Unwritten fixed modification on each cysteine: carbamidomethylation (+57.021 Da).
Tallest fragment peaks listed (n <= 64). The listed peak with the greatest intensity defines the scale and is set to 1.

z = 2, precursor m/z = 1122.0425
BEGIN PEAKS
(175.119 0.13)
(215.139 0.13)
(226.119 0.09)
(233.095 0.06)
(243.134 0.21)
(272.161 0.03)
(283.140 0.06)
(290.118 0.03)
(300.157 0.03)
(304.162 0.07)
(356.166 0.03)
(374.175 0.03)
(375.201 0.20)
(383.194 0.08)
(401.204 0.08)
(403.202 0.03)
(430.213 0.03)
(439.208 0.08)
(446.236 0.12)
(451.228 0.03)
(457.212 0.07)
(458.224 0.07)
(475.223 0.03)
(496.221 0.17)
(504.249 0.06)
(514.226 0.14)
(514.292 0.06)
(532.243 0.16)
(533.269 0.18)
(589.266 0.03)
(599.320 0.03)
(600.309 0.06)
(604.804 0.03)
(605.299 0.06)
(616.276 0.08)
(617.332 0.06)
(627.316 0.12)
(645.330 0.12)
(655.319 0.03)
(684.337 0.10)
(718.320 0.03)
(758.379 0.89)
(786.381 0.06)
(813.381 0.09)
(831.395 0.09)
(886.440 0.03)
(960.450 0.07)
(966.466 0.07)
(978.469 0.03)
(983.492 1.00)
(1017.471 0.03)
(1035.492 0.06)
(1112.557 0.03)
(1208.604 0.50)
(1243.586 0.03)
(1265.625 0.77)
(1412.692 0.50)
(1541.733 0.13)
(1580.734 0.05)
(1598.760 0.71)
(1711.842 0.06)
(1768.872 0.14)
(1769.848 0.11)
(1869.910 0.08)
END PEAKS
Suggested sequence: ELMTGIGEFGPQPQPQSAAER
Confidence: firm, 99%
Chemical formula: C96H151N27O33S
Explained intensity: 86%
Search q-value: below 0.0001
From protein: Peptide chain release factor 3 (prfC, A1B0I9)
Species: Paracoccus denitrificans
Observed mass: 2242.070 Da
Residues whose order the peaks leave open: E1-L2, P11-Q12, P15-Q16
Assignments:
BEGIN PEAKS
(175.119 0.13) = y1
(215.139 0.13) = a2
(226.119 0.09) = internal PQ
(233.095 0.06) = internal MT
(243.134 0.21) = b2
(272.161 0.03) = internal TGI
(283.140 0.06) = internal GPQ
(290.118 0.03) = internal MTG
(300.157 0.03) = internal IGE
(304.162 0.07) = y2
(356.166 0.03) = b3-H2O
(374.175 0.03) = b3
(375.201 0.20) = y3
(383.194 0.08) = none
(401.204 0.08) = none
(403.202 0.03) = internal LMTG
(430.213 0.03) = none
(439.208 0.08) = none
(446.236 0.12) = y4
(451.228 0.03) = internal PQPQ
(457.212 0.07) = b4-H2O
(458.224 0.07) = none
(475.223 0.03) = b4
(496.221 0.17) = none
(504.249 0.06) = a5
(514.226 0.14) = none
(514.292 0.06) = none
(532.243 0.16) = b5
(533.269 0.18) = y5
(589.266 0.03) = none
(599.320 0.03) = none
(600.309 0.06) = none
(604.804 0.03) = y11^2
(605.299 0.06) = none
(616.276 0.08) = none
(617.332 0.06) = a6
(627.316 0.12) = b6-H2O
(645.330 0.12) = b6
(655.319 0.03) = none
(684.337 0.10) = b7-H2O
(718.320 0.03) = none
(758.379 0.89) = y7
(786.381 0.06) = none
(813.381 0.09) = b8-H2O
(831.395 0.09) = b8
(886.440 0.03) = y8
(960.450 0.07) = b9-H2O
(966.466 0.07) = y9-NH3
(978.469 0.03) = b9
(983.492 1.00) = y9
(1017.471 0.03) = b10-H2O
(1035.492 0.06) = b10
(1112.557 0.03) = none
(1208.604 0.50) = y11
(1243.586 0.03) = none
(1265.625 0.77) = y12
(1412.692 0.50) = y13
(1541.733 0.13) = y14
(1580.734 0.05) = y15-H2O
(1598.760 0.71) = y15
(1711.842 0.06) = y16
(1768.872 0.14) = y17
(1769.848 0.11) = none
(1869.910 0.08) = y18
END PEAKS

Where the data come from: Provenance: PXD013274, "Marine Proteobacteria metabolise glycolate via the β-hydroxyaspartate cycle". Sample source (organism): Paracoccus denitrificans PD1222. Sample details: strain: PD1222; material: cells; time: mid-exponential phase; extract: SDS lysate, tryptic peptides (SP3). The protein sample was treated with trypsin for digestion. MS used: Q Exactive.